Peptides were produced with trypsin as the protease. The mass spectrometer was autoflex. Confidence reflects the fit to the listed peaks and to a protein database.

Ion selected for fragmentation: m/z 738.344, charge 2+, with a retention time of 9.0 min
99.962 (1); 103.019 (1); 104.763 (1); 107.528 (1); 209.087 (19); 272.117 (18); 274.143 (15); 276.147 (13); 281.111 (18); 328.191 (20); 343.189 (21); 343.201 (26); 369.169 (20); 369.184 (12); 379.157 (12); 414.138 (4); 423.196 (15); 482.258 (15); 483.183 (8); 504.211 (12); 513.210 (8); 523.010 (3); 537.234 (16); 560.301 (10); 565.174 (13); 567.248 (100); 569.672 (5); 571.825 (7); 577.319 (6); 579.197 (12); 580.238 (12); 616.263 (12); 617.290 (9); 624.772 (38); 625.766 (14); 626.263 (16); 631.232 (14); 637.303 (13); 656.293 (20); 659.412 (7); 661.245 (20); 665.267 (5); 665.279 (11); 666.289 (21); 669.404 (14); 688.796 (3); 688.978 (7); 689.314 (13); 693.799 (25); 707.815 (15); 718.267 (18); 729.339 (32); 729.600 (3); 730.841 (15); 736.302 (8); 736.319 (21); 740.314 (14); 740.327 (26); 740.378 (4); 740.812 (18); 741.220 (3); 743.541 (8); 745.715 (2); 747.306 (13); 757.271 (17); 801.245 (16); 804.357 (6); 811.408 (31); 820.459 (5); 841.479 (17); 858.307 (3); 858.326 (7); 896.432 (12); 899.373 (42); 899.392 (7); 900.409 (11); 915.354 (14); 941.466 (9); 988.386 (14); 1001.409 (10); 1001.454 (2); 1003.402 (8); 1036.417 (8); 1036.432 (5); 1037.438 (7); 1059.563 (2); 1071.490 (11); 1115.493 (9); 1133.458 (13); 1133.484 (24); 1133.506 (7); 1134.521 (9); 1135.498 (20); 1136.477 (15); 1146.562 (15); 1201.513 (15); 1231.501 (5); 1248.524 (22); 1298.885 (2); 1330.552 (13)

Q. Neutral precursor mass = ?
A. The expression (m/z − 1.00728) × 2 evaluates to 1474.673 Da.

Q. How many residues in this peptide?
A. 12 amino acid residues.

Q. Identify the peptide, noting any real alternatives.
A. VKDPHYAEMEEK
Posterior probability: 0.99

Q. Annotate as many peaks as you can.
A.
y9^2 567.248
y7 899.373
y10^2 624.772
parent-H2O^2 729.339
b7 811.408
b3 343.201
y9 1133.484
y10 1248.524
y6 736.319
b11-H2O^2 656.293
y5 665.279
b9 1071.490
y9-H2O 1115.493
internal DPHY 513.210
b5 577.319
y8 1036.432
y10-NH3 1231.501
b6 740.378